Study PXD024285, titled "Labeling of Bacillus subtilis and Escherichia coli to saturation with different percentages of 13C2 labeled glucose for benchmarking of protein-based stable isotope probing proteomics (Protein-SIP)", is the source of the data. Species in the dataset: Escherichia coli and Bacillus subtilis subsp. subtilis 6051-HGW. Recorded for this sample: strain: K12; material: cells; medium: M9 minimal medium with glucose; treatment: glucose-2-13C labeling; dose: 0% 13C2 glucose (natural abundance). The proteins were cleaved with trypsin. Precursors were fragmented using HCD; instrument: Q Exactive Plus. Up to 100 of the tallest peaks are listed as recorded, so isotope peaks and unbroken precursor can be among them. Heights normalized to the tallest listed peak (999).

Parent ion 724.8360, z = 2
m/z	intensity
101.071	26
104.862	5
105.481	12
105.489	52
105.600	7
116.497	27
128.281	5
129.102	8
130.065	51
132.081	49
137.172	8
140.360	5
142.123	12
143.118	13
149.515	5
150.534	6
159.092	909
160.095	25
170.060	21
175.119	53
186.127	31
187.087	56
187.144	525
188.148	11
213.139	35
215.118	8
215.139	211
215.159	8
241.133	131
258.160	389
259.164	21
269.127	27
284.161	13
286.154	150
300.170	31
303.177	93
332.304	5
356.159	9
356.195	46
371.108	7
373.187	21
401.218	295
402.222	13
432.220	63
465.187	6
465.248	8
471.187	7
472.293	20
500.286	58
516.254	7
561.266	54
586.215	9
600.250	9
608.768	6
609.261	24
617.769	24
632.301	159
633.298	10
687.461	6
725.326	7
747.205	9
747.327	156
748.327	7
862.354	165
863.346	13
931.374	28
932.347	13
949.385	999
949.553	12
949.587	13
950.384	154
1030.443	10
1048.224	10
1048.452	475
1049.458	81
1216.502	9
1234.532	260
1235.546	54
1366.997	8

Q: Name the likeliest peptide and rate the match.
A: TLWVSDDAEEQR [confident, 99%]

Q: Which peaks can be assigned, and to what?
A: 101.07 [immonium Q], 159.09 [immonium W], 160.10 [immonium W iso1], 175.12 [y1], 187.14 [a2], 188.15 [a2 iso1], 215.14 [b2], 286.15 [y2-NH3], 300.17 [int(LW)], 303.18 [y2], 373.19 [int(WVS)], 401.22 [b3], 402.22 [b3 iso1], 432.22 [y3], 472.29 [a4], 500.29 [b4], 561.27 [y4], 608.77 [y10-H2O 2+], 609.26 [y10-NH3 2+], 617.77 [y10 2+], 632.30 [y5], 633.30 [y5 iso1], 747.33 [y6], 748.33 [y6 iso1], 862.35 [y7], 931.37 [y8-H2O], 949.39 [y8], 950.38 [y8 iso1], 1030.44 [y9-H2O], 1048.45 [y9], 1049.46 [y9 iso1], 1234.53 [y10], 1235.55 [y10 iso1]

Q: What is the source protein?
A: 2,3-dihydro-2,3-dihydroxybenzoate dehydrogenase (entA, P15047, Escherichia coli), residues 184 to 195.

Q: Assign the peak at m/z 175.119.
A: At m/z 175.119 the ion is y1, which denotes the last residue (R), charge 1+.

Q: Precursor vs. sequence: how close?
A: The expected m/z is 724.8362, making the error -0.3 ppm.

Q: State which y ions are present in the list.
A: y1, y2, y3, y4, y5, y6, y7, y8, y9 and y10.